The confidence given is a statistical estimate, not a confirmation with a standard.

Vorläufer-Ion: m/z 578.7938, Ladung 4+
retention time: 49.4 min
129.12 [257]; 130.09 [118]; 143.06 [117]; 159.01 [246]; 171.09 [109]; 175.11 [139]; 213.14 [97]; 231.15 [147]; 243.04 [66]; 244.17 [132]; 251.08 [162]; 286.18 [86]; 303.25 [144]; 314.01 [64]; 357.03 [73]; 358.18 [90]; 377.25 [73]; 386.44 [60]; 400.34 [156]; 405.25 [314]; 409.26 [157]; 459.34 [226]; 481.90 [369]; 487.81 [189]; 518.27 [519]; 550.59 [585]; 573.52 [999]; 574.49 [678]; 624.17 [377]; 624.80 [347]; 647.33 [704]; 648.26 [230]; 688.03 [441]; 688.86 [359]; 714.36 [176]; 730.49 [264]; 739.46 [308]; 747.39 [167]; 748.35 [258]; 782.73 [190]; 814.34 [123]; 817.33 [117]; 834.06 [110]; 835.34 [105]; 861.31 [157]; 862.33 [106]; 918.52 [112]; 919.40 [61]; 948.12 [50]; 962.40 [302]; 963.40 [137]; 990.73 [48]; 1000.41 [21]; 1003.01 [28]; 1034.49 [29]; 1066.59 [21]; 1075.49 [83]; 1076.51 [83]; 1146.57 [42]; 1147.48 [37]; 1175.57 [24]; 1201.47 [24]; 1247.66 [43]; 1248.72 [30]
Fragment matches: y1 (175.11), y2 (303.25), y5 (747.39), y6 (861.31), y7 (962.40), y7 2+ (481.90), y8 (1075.49), y9 (1146.57), y10 (1247.66), y10 2+ (624.17), y12 2+ (739.46), y13 2+ (782.73), b3 (405.25), b4 (518.27), b5 (647.33), b6 (748.35), b7 (835.34), y2-NH3 (286.18), b7-H2O (817.33), b8-H2O (918.52), a1 (129.12), a3 (377.25), y12-H2O 2+ or b6-H2O (730.49), imm(W) (159.01), b5 M+1 (648.26), y6 M+1 (862.33), y7 M+1 (963.40), y9 M+1 (1147.48), y10 M+1 (1248.72)
Best candidate: RTFLETSTETALTNEWEKR
Est. probability: 99%
Modifications: none | Elemental formula: C100H158N28O35 | Precursor error: +0.7 ppm | Explained intensity: 49% | Bonds covered: 13 of 18 | Protein match: Band 4.1-like protein 3 (Epb41l3, Q9WV92) | Residues: 579-597 | Residues whose order the peaks leave open: R1-F3, T8-E9, E15-E17

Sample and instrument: This one is from Mus musculus. The peptides come from proteins digested with trypsin. Fragmentation by HCD; spectra measured on Orbitrap Fusion. Expect fragment mass errors of up to 0.5 m/z.